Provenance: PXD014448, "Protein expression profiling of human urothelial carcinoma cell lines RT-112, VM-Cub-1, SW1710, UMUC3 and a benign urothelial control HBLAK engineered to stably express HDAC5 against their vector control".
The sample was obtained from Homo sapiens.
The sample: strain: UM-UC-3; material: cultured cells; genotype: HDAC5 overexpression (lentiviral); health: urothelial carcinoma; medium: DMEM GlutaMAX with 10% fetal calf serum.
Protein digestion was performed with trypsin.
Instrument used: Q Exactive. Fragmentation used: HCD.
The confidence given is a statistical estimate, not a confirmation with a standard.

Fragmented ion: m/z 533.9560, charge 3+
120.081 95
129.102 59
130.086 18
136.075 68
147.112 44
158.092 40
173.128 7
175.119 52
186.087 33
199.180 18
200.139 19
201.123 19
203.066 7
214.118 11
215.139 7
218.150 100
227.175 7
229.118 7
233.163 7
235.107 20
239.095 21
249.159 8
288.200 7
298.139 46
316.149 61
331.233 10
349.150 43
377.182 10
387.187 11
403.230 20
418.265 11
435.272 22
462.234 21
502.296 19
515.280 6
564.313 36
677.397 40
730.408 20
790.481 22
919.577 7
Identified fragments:
ion	m/z
Imm-F	120.081
Imm-Y	136.075
a2	158.092
y1	175.119
b2	186.087
int(LI-CO)	199.180
int(LI)	227.175
int(AY)	235.107
y2	288.200
b3	349.150
y3	435.272
b4	462.234
y4	564.313
y5	677.397
y6	790.481
First choice: (+57.02)-GAYIYNALIEFIR
Reliability: 0.75
Measured neutral mass: 1598.846 Da